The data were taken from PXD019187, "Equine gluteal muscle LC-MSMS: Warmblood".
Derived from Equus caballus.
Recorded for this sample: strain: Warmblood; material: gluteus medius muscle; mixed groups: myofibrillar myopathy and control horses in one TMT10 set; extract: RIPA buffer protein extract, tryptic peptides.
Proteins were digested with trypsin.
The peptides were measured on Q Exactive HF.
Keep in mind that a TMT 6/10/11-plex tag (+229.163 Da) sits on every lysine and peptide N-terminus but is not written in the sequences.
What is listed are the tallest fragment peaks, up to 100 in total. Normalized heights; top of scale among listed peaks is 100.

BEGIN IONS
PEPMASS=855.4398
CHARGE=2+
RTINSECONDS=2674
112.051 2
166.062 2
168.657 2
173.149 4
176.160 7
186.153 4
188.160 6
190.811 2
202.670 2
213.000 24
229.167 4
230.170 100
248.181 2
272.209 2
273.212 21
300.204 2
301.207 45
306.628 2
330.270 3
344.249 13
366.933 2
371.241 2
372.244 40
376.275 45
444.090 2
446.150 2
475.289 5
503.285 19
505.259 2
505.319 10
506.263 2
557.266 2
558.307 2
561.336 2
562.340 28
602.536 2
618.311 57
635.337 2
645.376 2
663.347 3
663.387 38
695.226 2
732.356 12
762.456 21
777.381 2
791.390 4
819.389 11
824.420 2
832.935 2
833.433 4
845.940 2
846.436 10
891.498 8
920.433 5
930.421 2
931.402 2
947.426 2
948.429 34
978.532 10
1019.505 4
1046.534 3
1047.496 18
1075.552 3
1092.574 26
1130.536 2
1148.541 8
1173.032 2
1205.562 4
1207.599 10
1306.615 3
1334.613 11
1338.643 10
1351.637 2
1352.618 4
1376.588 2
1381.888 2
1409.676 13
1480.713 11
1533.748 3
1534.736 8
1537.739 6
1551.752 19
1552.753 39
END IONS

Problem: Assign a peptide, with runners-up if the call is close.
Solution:
#1 AAMDNSEVTGEK (confident, 99%)

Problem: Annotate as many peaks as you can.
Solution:
230.17  whole tag
273.21  a1
301.21  b1
344.25  a2
372.24  b2
376.28  y1
446.15  int(DNSE)
475.29  a3
503.29  b3
505.32  y2
562.34  y3
618.31  b4
645.38  y4-H2O
663.39  y4
732.36  b5
762.46  y5
791.39  a6
819.39  b6
846.44  parent-H2O^2
891.50  y6
920.43  a7
930.42  b7-H2O
931.40  b7-NH3
948.43  b7
978.53  y7
1019.51  a8
1047.50  b8
1075.55  y8-NH3
1092.57  y8
1130.54  b9-H2O
1148.54  b9
1205.56  b10
1207.60  y9
1306.62  a11
1334.61  b11
1338.64  y10
1409.68  y11

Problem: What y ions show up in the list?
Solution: y1, y2, y3, y4, y5, y6, y7, y8, y9, y10 and y11.

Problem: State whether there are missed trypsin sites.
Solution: None.